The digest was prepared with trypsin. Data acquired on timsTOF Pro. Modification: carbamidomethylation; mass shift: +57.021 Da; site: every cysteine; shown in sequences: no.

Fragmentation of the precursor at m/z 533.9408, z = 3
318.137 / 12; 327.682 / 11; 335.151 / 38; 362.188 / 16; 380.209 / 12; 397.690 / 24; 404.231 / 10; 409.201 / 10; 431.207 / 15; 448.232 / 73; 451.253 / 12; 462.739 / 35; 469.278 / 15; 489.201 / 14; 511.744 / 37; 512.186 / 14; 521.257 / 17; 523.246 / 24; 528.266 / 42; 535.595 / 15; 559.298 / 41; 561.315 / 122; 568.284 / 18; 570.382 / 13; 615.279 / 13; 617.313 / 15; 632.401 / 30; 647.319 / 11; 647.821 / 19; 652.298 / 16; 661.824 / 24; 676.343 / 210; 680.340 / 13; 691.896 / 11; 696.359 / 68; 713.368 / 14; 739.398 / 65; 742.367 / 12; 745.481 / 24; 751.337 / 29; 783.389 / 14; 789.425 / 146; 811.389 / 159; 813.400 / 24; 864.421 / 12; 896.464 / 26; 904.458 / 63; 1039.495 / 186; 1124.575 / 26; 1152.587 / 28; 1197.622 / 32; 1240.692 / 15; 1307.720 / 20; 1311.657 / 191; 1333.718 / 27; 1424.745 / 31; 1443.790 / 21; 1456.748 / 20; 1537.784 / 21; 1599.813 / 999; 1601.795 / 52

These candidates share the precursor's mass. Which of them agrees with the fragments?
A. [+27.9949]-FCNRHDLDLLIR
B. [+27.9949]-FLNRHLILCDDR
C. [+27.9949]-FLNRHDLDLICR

Chosen: C ([+27.9949]-FLNRHDLDLICR). Matched b and y ions: 1 for A, 7 for B and 16 for C.

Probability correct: 90%
Peak annotations: {"335.151": "y2", "397.690": "b6-NH3²⁺", "431.207": "y3-NH3", "448.232": "y3", "462.739": "b7²⁺", "511.744": "b8-NH3²⁺", "521.257": "y8²⁺", "528.266": "p-NH3³⁺", "559.298": "b4", "561.315": "y4", "568.284": "b9-NH3²⁺", "647.319": "y10-H2O²⁺", "647.821": "y10-NH3²⁺", "676.343": "y5", "696.359": "b5", "783.389": "a6", "789.425": "y6", "811.389": "b6", "904.458": "y7", "1039.495": "b8", "1152.587": "b9", "1197.622": "y9", "1311.657": "y10", "1424.745": "y11", "1599.813": "p"}